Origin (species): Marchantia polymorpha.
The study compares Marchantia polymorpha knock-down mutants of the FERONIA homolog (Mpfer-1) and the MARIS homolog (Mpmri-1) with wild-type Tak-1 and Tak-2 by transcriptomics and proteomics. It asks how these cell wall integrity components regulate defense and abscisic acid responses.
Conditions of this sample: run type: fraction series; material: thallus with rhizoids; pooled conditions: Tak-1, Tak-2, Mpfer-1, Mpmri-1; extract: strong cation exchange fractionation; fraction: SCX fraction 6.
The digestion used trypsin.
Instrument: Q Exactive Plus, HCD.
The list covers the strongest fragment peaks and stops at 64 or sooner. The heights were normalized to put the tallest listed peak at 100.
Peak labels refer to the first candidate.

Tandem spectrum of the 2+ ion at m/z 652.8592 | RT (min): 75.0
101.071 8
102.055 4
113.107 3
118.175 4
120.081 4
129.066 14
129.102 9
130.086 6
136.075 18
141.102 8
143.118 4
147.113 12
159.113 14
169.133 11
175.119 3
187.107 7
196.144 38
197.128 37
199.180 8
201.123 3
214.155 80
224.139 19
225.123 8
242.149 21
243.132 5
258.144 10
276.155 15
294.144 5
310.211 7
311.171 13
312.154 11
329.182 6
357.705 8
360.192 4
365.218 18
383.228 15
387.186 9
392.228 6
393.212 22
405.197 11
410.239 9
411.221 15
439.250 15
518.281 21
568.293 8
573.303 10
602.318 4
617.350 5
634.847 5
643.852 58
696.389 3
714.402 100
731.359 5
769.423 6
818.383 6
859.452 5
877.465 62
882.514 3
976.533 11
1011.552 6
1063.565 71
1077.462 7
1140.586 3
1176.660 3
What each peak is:
147.11 → y1
276.16 → y2
405.20 → y3
518.28 → y4
617.35 → y5
714.40 → y6
357.71 → y6++
877.47 → y7
976.53 → y8
1063.57 → y9
1176.66 → y10
242.15 → b2
329.18 → b3
129.10 → y1-H2O
130.09 → y1-NH3
258.14 → y2-H2O
387.19 → y3-H2O
696.39 → y6-H2O
859.45 → y7-H2O
224.14 → b2-H2O
225.12 → b2-NH3
311.17 → b3-H2O
312.15 → b3-NH3
410.24 → b4-H2O
411.22 → b4-NH3
573.30 → b5-H2O
769.42 → b7-H2O
882.51 → b8-H2O
1011.55 → b9-H2O
1140.59 → b10-H2O
101.07 → a1
214.16 → a2
643.85 → prec-H2O++
159.11 → internal SV-CO
169.13 → internal PV-CO
187.11 → internal SV
197.13 → internal PV
201.12 → internal IS
243.13 → internal LE
310.21 → internal PVL
360.19 → internal VYP
568.29 → internal PVLEE
102.06 → Imm-E
136.08 → Imm-Y
Best candidate: QISVYPVLEEK
Match confidence: 0.99
Modifications: none
Formula: C60H97N13O19
Theoretical neutral mass: 1303.7024 Da
Share of listed intensity explained: 80%
Residues whose order the peaks leave open: none